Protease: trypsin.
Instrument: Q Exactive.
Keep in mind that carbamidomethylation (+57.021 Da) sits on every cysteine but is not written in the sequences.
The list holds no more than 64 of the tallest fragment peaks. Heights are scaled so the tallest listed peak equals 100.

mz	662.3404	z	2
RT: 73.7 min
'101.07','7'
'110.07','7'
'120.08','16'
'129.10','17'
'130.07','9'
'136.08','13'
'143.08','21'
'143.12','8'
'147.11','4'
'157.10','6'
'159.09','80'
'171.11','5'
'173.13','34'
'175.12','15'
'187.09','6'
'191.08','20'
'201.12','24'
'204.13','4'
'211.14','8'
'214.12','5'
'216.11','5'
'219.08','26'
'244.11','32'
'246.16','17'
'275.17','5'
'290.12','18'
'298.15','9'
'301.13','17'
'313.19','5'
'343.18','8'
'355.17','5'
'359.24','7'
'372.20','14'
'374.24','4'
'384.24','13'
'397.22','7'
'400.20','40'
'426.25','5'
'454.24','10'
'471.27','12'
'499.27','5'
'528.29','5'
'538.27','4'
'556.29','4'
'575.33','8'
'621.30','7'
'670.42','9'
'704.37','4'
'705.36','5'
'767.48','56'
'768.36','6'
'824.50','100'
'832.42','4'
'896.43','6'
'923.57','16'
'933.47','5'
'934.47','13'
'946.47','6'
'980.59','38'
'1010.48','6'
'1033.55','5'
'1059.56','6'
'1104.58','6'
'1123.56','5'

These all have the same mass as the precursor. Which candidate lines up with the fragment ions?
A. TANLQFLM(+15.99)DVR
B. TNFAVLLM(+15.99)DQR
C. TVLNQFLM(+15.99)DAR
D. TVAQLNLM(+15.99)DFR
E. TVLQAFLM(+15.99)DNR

Select C (TVLNQFLM(+15.99)DAR).

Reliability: near certain, 99%
Ions assigned: 175.12 (y1 +R); 246.16 (y2 +A); 621.30 (y5 +LM(+15.99)D); 768.36 (y6 +F); 896.43 (y7 +Q); 1010.48 (y8 +N); 1123.56 (y9 +L); 201.12 (b2 +TV); 343.18 (y3-H2O); 704.37 (y6-CH4SO); 1059.56 (y9-CH4SO); 946.47 (b8-NH3); 173.13 (a2); 101.07 (Q immonium); 120.08 (F immonium)
Probably co-isolated: VGWGVGPPTIIAR (2+, m/z 661.88): 157.10 (b2); 359.24 (y3); 400.20 (b4); 499.27 (b5); 670.42 (y6); 767.48 (y7); 824.50 (y8); 923.57 (y9); 980.59 (y10)